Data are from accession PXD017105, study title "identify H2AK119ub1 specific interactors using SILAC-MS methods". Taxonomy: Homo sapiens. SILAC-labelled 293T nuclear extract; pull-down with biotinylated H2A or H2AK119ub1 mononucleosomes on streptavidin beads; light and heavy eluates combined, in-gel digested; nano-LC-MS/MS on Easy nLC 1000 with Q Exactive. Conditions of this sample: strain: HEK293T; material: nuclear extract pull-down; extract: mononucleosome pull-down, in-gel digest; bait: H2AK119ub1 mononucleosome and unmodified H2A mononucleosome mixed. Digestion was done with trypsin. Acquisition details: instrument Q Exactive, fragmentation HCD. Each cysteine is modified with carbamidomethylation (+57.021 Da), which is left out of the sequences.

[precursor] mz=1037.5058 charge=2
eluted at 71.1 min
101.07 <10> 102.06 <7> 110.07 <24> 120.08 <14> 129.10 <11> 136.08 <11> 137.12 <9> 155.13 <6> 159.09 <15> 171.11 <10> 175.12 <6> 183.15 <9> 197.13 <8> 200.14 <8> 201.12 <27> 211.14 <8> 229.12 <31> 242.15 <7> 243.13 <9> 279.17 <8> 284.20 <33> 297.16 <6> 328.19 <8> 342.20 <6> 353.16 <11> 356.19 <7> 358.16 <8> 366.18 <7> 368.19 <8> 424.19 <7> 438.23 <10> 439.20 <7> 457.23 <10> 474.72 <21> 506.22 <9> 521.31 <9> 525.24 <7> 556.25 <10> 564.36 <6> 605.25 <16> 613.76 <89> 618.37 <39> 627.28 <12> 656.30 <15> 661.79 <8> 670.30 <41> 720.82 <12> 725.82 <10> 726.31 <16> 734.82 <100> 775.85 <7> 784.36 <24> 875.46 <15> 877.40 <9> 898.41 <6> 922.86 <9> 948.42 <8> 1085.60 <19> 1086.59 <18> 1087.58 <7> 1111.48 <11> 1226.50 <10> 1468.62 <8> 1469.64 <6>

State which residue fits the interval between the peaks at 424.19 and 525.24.
Taking the difference yields 101.05, in agreement with threonine (T), residue mass 101.05.

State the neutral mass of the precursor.
Computed: 2072.997 Da. Method: (m/z − 1.00728) × 2.

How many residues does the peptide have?
Its length is 18 residues.

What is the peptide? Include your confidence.
NTHATTHNAYDLEVIDIF [0.90]

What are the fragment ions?
| m/z | ion |
|---|---|
| 102.06 | imm E |
| 110.07 | imm H |
| 120.08 | imm F |
| 136.08 | imm Y |
| 201.12 | internal DL-CO |
| 229.12 | internal DL |
| 243.13 | internal LE |
| 279.17 | y2 |
| 328.19 | internal VID |
| 342.20 | internal LEV |
| 353.16 | b3 |
| 358.16 | internal DLE |
| 424.19 | b4 |
| 457.23 | internal DLEV |
| 474.72 | b9^2+ |
| 525.24 | b5 |
| 556.25 | b10^2+ |
| 605.25 | b11-NH3^2+ |
| 613.76 | b11^2+ |
| 661.79 | b12-NH3^2+ |
| 670.30 | b12^2+ |
| 725.82 | b13-H2O^2+ |
| 726.31 | b13-NH3^2+ |
| 734.82 | b13^2+ |
| 775.85 | b14-NH3^2+ |
| 784.36 | b14^2+ |
| 877.40 | b8 |
| 898.41 | b16^2+ |
| 948.42 | b9 |
| 1111.48 | b10 |
| 1226.50 | b11 |

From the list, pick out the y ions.
y2.

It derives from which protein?
Poly [ADP-ribose] polymerase 1 (PARP1, P09874), residues 820 to 837.